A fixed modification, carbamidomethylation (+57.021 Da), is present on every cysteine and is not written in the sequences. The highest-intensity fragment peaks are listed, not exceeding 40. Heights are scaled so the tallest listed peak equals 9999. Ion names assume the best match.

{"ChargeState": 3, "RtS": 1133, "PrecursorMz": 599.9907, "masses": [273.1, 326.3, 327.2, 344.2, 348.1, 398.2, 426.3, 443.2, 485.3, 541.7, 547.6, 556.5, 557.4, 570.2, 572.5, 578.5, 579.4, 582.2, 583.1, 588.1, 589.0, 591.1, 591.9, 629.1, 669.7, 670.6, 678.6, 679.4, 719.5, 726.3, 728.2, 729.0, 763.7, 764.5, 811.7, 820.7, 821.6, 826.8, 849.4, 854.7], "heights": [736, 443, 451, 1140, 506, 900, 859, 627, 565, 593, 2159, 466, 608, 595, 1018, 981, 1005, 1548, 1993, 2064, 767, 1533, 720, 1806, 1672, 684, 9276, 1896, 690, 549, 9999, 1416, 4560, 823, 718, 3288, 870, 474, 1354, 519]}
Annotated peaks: {"348.1": "y3 +SNK", "485.3": "y4 +H", "572.5": "y11^2", "629.1": "y12^2 +L", "678.6": "y13^2 +V", "728.2": "y14^2 +V", "763.7": "y15^2 +A", "820.7": "y16^2 +N", "547.6": "y16^3", "849.4": "y17^2 +G", "273.1": "b3 +TGN", "344.2": "b4 +A", "443.2": "b5 +V", "826.8": "b17^2", "327.2": "b4-NH3"}
Putative peptide: TGNAVVLRGSSSAIHSNK [almost certain, 99%]
Theoretical neutral mass: 1796.9493 Da
Error: +0.5 ppm
Intensity explained: 60%
Bond coverage: 10 of 17
Neutral mass: 1796.950 Da

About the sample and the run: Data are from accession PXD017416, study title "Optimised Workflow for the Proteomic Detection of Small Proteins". The sample is from Bacillus subtilis subsp. subtilis str. 168. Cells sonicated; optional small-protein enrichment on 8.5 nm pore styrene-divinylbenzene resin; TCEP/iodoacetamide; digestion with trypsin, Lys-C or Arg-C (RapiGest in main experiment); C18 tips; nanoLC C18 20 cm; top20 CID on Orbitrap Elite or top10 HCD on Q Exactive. Peptides were generated by digestion with trypsin. The method of fragmentation was CID. Expect fragment mass errors of up to 0.5 m/z.